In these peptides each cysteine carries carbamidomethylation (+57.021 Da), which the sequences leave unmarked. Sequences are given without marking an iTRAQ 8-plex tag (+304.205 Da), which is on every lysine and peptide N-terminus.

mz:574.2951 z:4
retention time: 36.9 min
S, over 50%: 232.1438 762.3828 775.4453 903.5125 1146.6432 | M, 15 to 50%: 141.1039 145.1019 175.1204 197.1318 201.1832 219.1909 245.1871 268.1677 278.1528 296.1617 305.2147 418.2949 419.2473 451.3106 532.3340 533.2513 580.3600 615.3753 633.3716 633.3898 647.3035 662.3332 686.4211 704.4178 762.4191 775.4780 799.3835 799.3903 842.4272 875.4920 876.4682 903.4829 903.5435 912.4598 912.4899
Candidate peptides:
- NQN[Deamidated]HLPPTLVDLNWN[Deamidated]GR (prob. 0.30)
- N[Deamidated]QNHLPPTLVDLNWN[Deamidated]GR (prob. 0.15)
- NQ[Deamidated]NHLPPTLVDLNWN[Deamidated]GR (prob. 0.05)
Positional isomers that this scan does not fully resolve.
Measured neutral mass: 2293.151 Da
Marked peaks (first sequence): 175.1204 y1 | 232.1438 y2 | 305.2147 whole tag | 419.2473 b1 | 533.2513 y4 | 647.3035 y5 | 662.3332 b3 | 799.3903 b4 | 912.4899 b5

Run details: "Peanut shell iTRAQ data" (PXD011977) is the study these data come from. Sample origin: Arachis hypogaea. Recorded for this sample: run type: fraction series; material: shell; extract: high-pH reversed-phase peptide fraction; itraq channels: mixed treatment conditions. Digestion of the proteins employed trypsin. Acquisition instrument: TripleTOF 5600.